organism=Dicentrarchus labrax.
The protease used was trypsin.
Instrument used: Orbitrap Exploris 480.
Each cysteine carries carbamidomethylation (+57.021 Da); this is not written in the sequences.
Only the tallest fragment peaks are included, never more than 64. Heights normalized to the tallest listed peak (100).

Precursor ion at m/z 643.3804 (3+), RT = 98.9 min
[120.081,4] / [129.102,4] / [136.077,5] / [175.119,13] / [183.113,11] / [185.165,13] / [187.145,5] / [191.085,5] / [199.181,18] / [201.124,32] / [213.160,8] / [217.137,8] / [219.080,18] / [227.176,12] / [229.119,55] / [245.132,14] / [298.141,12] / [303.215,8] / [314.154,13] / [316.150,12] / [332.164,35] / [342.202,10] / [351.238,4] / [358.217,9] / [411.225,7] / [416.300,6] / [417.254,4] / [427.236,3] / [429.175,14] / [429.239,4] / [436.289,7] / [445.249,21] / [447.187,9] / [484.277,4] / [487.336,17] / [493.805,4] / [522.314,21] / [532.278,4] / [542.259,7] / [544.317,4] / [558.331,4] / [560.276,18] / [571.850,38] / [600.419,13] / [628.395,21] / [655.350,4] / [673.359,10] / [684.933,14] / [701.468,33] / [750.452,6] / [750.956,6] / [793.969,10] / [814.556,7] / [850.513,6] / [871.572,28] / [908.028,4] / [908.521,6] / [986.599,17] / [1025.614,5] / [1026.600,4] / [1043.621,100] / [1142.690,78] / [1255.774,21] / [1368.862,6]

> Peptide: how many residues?
18 residues.

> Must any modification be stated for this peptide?
No, nothing to report.

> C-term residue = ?
Arginine (R)

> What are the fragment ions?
{"175.12": "y1+ +R", "303.22": "y2+ +K", "416.30": "y3+ +I", "487.34": "y4+ +A", "600.42": "y5+ +I", "701.47": "y6+ +T", "351.24": "y6++", "814.56": "y7+ +L", "871.57": "y8+ +G", "436.29": "y8++", "986.60": "y9+ +D", "493.81": "y9++", "1043.62": "y10+ +G", "522.31": "y10++", "1142.69": "y11+ +V", "571.85": "y11++", "1255.77": "y12+ +I", "628.40": "y12++", "1368.86": "y13+ +L", "684.93": "y13++", "750.45": "y14++ +M", "793.97": "y15++ +S", "850.51": "y16++ +L", "908.03": "y17++ +D", "229.12": "b2+ +ID", "342.20": "b3+ +L", "429.24": "b4+ +S", "560.28": "b5+ +M", "673.36": "b6+ +L", "1025.61": "y10-H2O+", "1026.60": "y10-NH3+", "411.23": "b4-H2O+", "542.26": "b5-H2O+", "655.35": "b6-H2O+", "201.12": "a2+", "532.28": "a5+", "185.17": "int. IV-CO", "191.09": "int. SM-CO", "199.18": "int. LI-CO", "213.16": "int. IV", "217.14": "int. ML-CO", "219.08": "int. SM", "227.18": "int. LI", "245.13": "int. ML", "298.14": "int. DLS-H2O", "314.15": "int. LSM-H2O", "316.15": "int. DLS", "332.16": "int. LSM", "358.22": "int. MLI", "445.25": "int. LSML", "750.96": "y14++ 13C", "908.52": "y17++ 13C"}

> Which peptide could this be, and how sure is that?
#1 IDLSMLIVGDGLTIAIKR | firm, 99%